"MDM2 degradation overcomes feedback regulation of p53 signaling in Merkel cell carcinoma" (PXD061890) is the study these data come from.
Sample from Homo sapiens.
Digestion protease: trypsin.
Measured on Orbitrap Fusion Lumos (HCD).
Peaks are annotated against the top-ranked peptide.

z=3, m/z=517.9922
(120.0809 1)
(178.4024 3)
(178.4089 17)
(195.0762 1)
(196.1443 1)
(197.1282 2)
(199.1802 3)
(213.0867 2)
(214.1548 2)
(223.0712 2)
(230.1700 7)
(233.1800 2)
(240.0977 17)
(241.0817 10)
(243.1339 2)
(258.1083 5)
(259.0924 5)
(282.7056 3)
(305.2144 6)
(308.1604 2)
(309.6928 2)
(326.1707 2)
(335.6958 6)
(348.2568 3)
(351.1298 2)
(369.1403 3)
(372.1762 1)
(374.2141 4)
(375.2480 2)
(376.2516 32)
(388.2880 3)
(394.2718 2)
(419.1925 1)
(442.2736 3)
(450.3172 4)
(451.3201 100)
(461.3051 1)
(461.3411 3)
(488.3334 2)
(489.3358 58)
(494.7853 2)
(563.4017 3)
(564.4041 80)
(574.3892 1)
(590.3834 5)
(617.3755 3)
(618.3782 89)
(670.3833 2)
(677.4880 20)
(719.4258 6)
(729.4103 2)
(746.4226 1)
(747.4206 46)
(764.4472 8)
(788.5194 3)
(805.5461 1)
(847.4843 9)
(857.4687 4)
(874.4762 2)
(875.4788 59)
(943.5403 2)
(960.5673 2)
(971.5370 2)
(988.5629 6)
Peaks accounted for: {"int(EQ-H2O)": 240.0977, "int(EE-H2O)": 241.0817, "int(LE)": 243.1339, "int(EQ)": 258.1083, "int(EE)": 259.0924, "y2++": 282.7056, "tag ion": 305.2144, "a1": 348.2568, "int(LEE)": 372.1762, "b1": 376.2516, "y1": 451.3201, "a2": 461.3411, "b2": 489.3358, "y2": 564.4041, "a3": 590.3834, "b3": 618.3782, "y3": 677.4880, "a4": 719.4258, "b4-H2O": 729.4103, "b4": 747.4206, "y4-NH3": 788.5194, "y4": 805.5461, "a5": 847.4843, "b5-H2O": 857.4687, "b5": 875.4788, "a6": 960.5673, "b6-NH3": 971.5370, "b6": 988.5629}
Best candidate: (+304.21)-ALEEQLLK(+304.21)
Chance of being right: 0.99
PTMs: a TMTpro tag on the N-terminus and a TMTpro tag on K8
Bonds covered: 7 of 7
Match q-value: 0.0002
Organism: Homo sapiens
Stretches of unproven order: none